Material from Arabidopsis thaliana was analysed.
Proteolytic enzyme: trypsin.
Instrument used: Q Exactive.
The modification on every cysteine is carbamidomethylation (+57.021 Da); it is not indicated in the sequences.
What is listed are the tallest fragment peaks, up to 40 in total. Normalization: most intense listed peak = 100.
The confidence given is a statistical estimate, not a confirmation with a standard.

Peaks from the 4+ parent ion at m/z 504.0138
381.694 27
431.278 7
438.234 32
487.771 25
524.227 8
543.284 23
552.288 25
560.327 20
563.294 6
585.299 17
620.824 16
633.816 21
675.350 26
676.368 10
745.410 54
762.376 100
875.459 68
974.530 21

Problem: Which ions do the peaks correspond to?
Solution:
- y3 +QKR, 431.278
- y5 +DE, 675.350
- y6 +S, 762.376
- y6++, 381.694
- y7 +L, 875.459
- y7++, 438.234
- y8 +V, 974.530
- y8++, 487.771
- y9++ +E, 552.288
- y10++ +Y, 633.816
- b6, 676.368
- y4-NH3, 543.284

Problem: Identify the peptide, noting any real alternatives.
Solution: FKEISAAYEVLSDEQKR (0.99)